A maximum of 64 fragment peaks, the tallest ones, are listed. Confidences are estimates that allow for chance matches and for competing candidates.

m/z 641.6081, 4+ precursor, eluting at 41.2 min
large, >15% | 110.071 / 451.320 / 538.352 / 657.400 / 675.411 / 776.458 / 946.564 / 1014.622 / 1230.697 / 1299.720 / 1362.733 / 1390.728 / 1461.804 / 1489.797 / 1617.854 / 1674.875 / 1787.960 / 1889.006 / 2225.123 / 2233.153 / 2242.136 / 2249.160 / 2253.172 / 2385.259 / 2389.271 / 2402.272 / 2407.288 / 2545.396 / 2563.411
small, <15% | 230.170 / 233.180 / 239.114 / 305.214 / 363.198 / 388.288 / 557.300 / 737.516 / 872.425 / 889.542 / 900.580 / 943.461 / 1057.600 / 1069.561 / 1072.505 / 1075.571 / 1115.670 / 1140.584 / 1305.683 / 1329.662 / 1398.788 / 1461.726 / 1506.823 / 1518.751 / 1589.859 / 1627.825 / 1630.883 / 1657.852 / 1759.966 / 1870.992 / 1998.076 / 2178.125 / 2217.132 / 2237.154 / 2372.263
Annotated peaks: 451.320 is y1 +K(tmtpro), 538.352 is y2 +S, 675.411 is y3 +H, 776.458 is y4 +T, 889.542 is y5 +L, 946.564 is y6 +G, 737.516 is b1 +(tmtpro)-K(tmtpro), 900.580 is b2 +Y, 1014.622 is b3 +N, 1115.670 is b4 +T, 1230.697 is b5 +D, 1390.728 is b6 +C(cam), 1489.797 is b7 +V, 1617.854 is b8 +Q, 1674.875 is b9 +G, 1787.960 is b10 +L, 1889.006 is b11 +T, 657.400 is y3-H2O, 1057.600 is y7-NH3, 1657.852 is b9-NH3, 1870.992 is b11-H2O, 1362.733 is a6, 1461.804 is a7, 1589.859 is a8, 1759.966 is a10, 2563.411 is precursor, 239.114 is TH internal, 110.071 is imm. H, 305.214 is intact tag
First choice: (tmtpro)-K(tmtpro)YNTDC(cam)VQGLTHSK(tmtpro) (prob. 0.99)
Modifications: a TMTpro tag on the N-terminus, a TMTpro tag on K1, carbamidomethylation on C6 and a TMTpro tag on K14; Chemical formula: C93[13C]21H186N24[15N]6O33S; Mass error: -0.5 ppm; Explained intensity: 67%; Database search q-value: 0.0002; Order taken from the database: none

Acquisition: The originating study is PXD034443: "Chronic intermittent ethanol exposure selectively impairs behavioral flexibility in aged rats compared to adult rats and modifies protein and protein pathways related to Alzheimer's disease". Sample from Rattus norvegicus. Sample details: material: hippocampus; time: young adult (8 weeks old at start); tmt mix: ethanol gavage and water gavage rats; fraction: 13. Proteins were digested with trypsin. These spectra were measured on Q Exactive HF.